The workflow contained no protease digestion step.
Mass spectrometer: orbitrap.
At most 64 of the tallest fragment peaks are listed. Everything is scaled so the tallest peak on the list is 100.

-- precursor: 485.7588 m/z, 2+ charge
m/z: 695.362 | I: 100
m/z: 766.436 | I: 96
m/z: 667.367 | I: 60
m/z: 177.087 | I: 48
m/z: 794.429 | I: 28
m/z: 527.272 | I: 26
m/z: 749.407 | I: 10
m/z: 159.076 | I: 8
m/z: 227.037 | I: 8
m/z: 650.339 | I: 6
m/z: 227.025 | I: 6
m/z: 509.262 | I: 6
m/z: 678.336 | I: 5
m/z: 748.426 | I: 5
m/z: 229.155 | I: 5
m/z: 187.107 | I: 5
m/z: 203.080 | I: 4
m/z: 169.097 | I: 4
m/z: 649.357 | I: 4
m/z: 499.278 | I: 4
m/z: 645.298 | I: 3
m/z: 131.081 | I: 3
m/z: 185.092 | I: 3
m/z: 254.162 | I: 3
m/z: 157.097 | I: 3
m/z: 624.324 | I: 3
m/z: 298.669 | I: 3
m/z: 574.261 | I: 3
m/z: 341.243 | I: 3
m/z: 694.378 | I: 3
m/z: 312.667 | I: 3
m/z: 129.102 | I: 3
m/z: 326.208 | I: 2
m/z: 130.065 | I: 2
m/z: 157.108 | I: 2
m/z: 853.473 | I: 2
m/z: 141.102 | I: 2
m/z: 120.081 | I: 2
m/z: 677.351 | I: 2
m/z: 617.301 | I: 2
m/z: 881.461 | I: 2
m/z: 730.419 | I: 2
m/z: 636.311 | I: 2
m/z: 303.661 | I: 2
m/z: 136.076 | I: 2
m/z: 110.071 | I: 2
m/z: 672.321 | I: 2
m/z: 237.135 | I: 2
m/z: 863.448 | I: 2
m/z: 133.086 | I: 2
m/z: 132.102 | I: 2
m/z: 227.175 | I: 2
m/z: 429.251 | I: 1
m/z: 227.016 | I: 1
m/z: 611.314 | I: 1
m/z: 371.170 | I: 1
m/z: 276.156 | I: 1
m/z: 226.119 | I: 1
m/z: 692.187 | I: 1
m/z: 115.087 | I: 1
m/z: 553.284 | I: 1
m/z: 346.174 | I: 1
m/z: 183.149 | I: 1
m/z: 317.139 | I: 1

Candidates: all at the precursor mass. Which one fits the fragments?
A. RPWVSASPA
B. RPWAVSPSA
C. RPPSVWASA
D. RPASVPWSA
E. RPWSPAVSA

E, i.e. RPWSPAVSA. b and y ions matched: 3 for A, 4 for B, 4 for C, 4 for D and 9 for E.

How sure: confident
Ions assigned: 141.102: PA-CO internal, 157.097: SP-CO internal, 159.076: y2-H2O, 169.097: PA internal, 177.087: y2, 185.092: SP internal, 187.107: VS internal, 237.135: b2-NH3, 254.162: b2, 276.156: y3, 303.661: b5-H2O(2+), 312.667: b5(2+), 371.170: PWS internal, 499.278: a4, 509.262: b4-H2O, 527.272: b4, 624.324: b5, 667.367: a6, 677.351: b6-H2O, 678.336: b6-NH3, 695.362: b6, 766.436: a7, 794.429: b7, 853.473: a8, 863.448: b8-H2O, 881.461: b8